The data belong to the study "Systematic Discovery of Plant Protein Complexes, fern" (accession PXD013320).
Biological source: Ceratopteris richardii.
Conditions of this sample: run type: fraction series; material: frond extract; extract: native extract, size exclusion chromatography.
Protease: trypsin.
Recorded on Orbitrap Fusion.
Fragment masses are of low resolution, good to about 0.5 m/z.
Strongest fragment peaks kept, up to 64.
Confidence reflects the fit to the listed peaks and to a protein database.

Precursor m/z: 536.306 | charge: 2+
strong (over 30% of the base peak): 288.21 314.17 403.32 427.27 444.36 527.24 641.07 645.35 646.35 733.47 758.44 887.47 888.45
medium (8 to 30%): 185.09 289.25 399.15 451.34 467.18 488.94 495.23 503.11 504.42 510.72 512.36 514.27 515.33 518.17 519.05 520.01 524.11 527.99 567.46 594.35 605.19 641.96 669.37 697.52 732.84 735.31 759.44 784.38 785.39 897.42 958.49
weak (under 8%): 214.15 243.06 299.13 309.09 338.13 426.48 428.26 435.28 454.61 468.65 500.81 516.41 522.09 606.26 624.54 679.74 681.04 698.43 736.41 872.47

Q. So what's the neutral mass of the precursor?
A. 1070.597 Da = 2 × (m/z − 1.00728).

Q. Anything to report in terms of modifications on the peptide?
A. No.

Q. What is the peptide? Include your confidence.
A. LAELLEDLR
P(correct): 99%

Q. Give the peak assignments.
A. 645.35 y5, 288.21 y2, 887.47 y7, 527.24 precursor-18^2, 427.27 b4, 758.44 y6, 888.45 y7 13C, 444.36 y7^2, 314.17 b3, 646.35 y5 13C, 403.32 y3, 784.38 b7, 759.44 y6 13C, 512.36 a5, 185.09 b2, 669.37 b6, 785.39 b7 13C, 897.42 b8, 958.49 y8, 514.27 y4-18, 428.26 b4 13C, 435.28 y7-18^2

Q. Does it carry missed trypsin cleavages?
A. None.

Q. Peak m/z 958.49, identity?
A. m/z 958.49: y8, the last 8 residues (AELLEDLR), charge 1+.

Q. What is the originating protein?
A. GDSL esterase/lipase (KP509_12G049200, A0A8T2TNN8), residues 268 to 276.

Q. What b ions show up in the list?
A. b2, b3, b4, b6, b7 and b8.